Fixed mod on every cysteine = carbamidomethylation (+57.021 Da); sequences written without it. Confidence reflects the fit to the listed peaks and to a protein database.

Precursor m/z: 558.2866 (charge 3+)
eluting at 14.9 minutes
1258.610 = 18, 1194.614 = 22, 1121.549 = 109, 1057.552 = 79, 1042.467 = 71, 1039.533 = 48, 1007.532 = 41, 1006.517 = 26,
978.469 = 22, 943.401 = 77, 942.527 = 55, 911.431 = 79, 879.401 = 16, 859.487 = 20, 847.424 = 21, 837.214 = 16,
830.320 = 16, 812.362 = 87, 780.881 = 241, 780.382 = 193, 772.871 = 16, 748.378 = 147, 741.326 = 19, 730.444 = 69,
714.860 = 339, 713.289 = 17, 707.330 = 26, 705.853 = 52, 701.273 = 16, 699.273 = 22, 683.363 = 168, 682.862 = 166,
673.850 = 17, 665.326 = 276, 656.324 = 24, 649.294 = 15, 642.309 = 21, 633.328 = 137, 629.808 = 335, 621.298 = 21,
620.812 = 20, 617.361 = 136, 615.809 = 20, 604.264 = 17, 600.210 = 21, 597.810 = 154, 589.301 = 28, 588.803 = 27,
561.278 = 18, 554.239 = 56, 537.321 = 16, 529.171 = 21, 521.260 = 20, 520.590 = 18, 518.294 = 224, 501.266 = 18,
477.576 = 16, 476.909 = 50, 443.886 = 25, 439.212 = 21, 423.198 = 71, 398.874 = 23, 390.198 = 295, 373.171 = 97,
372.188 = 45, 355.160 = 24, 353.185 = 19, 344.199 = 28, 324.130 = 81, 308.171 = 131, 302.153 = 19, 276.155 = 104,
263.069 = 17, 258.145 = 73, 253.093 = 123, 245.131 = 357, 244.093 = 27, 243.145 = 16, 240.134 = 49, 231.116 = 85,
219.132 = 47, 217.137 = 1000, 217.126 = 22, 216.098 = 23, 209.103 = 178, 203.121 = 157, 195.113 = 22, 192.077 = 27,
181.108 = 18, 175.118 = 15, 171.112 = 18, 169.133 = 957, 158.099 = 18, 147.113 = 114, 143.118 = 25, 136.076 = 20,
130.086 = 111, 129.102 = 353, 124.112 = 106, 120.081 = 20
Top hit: IMVAHDM(ox)ELVKNEK (near certain)
Modified residues: oxidation on M7
Monoisotopic mass: 1671.8324 Da
Precursor mass error: +3.3 ppm
Intensity explained: 76%
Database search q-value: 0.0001
From protein: GDP-mannose 4,6-dehydratase (gmd, C7G787)
Residues: 331-344
Protein's organism: Roseburia intestinalis
Measured neutral mass: 1671.838 Da
Fragment annotation: 129.102 [y1-H2O]; 130.086 [y1-NH3]; 143.118 [int VA-CO]; 147.113 [y1]; 171.112 [int VA]; 181.108 [int AH-CO]; 203.121 [int MV-CO]; 209.103 [int AH]; 216.098 [int NE-CO]; 217.137 [a2]; 231.116 [int MV]; 243.145 [int KN]; 244.093 [int NE]; 245.131 [b2]; 253.093 [int HD]; 258.145 [y2-H2O]; 263.069 [int DM(ox)]; 276.155 [y2]; 302.153 [int MVA]; 308.171 [int VAH]; 324.130 [int AHD]; 344.199 [b3]; 372.188 [y3-H2O]; 373.171 [y3-NH3]; 390.198 [y3]; 423.198 [int VAHD]; 439.212 [int MVAH]; 443.886 [y11^3]; 476.909 [y12^3]; 501.266 [y4-NH3]; 518.294 [y4]; 520.590 [y13^3]; 529.171 [int HDM(ox)E]; 561.278 [y9^2]; 597.810 [y10-CH4SO^2]; 617.361 [y5]; 621.298 [y10-NH3^2]; 629.808 [y10^2]; 633.328 [b11-H2O^2]; 656.324 [y11-H2O^2]; 665.326 [y11^2]; 682.862 [y12-CH4SO^2]; 683.363 [y12-CH4SO^2 13C]; 705.853 [y12-H2O^2]; 714.860 [y12^2]; 730.444 [y6]; 748.378 [y13-CH4SO^2]; 780.382 [y13^2]; 780.881 [y13^2 13C]; 859.487 [y7]; 879.401 [b8-CH4SO]; 942.527 [y8-CH4SO]; 943.401 [b8]; 1006.517 [y8]; 1057.552 [y9-CH4SO]; 1121.549 [y9]; 1194.614 [y10-CH4SO]; 1258.610 [y10]

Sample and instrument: Material from Roseburia intestinalis L1-82 was analysed. Sample details: strain: L1-82; genome: PRJNA30005; medium: YCFA with 0.5% glucose; time: mid-exponential phase. The proteins were cleaved with trypsin. Spectra were acquired by HCD fragmentation; the instrument was Q Exactive.